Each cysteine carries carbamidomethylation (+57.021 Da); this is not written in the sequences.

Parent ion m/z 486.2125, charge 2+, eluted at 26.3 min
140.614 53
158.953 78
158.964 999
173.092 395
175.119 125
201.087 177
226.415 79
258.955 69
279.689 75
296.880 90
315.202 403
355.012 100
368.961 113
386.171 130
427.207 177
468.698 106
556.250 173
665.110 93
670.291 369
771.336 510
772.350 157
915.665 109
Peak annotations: 175.119 y1 +R; 427.207 y3 +HD; 556.250 y4 +E; 670.291 y5 +N; 771.336 y6 +T; 386.171 y6(2+); 201.087 b2 +AE; 173.092 a2
Potential peptides:
1. AETNEHDR	0.99
Mods: none | Chemical formula: C37H58N14O17 | Theoretical neutral mass: 970.4104 Da | Bonds covered: 5 of 7 | Precursor neutral mass: 970.410 Da

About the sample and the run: Protease: trypsin. The method of fragmentation was HCD.